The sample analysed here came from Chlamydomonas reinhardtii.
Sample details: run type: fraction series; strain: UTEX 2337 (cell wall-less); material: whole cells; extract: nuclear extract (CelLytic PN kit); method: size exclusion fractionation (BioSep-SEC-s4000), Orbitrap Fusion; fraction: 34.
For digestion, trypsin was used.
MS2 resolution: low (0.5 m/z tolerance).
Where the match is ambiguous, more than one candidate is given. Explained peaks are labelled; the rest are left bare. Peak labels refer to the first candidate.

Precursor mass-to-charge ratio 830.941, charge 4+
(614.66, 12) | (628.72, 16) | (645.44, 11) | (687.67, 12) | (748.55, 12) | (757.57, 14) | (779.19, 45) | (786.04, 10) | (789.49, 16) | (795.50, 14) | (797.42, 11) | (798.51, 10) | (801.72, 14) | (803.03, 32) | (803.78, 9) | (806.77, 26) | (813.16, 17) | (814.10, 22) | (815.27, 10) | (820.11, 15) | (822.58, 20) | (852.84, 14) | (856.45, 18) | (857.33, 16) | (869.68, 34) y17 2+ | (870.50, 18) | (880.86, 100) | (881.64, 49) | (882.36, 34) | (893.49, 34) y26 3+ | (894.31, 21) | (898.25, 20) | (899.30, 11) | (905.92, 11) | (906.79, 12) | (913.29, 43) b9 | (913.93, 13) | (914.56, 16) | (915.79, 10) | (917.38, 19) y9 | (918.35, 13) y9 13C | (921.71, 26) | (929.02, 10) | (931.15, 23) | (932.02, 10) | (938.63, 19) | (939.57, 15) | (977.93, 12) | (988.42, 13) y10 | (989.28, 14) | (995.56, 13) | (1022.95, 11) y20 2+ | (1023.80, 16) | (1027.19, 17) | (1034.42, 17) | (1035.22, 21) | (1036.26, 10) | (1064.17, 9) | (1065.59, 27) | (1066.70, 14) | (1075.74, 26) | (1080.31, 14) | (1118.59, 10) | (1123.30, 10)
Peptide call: KDTGEILGVHIIGLHAADLIHEASNAIATGQR
Probability correct: 90%
Also possible: nothing close